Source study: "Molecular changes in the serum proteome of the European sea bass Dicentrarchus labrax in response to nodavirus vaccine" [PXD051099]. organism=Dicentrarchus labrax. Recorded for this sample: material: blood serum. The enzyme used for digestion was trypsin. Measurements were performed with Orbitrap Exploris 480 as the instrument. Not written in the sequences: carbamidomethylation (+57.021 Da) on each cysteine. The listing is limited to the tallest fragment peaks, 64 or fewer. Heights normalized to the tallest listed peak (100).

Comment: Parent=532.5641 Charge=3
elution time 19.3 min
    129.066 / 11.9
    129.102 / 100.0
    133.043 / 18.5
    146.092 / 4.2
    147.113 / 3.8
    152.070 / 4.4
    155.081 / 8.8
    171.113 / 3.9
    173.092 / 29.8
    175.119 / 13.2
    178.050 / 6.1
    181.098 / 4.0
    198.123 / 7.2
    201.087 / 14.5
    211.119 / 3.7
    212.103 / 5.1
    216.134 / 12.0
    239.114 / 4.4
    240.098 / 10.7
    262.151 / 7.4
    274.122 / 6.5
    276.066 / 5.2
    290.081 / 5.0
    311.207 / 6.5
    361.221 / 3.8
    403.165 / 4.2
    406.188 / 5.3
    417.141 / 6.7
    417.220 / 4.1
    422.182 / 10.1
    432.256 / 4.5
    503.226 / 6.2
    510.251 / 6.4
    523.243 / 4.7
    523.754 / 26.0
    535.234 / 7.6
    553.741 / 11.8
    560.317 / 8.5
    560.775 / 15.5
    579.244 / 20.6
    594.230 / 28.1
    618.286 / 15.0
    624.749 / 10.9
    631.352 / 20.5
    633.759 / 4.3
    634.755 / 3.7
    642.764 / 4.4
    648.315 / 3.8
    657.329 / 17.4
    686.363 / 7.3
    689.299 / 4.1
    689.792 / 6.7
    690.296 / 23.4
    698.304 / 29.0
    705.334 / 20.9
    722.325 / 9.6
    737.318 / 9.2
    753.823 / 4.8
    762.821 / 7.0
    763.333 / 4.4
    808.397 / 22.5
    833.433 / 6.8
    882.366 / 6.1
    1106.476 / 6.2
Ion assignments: y(1) = 175.119; y(3) = 406.188; y(4) = 535.234; y(5) = 648.315; y(6) = 705.334; y(7) = 833.433; y(7)++ = 417.220; y(9)++ = 510.251; y(10)++ = 560.775; y(11)++ = 618.286; y(12)++ = 698.304; y(13)++ = 762.821; b(2) = 201.087; y(12)-H2O++ = 689.299; y(12)-NH3++ = 689.792; y(13)-H2O++ = 753.823; a(2) = 173.092; internal LEC = 403.165; immonium C(cam) = 133.043
What it could be:
1) AECDTGEKGLECAR, 99%
Precursor error: -0.7 ppm
Share of listed intensity explained: 30%
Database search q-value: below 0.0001
Protein match: von Willebrand factor (vwf, A0A8C4DJT8)
Taxon: Dicentrarchus labrax
Order not shown by the fragments: G6-E7, C12-A13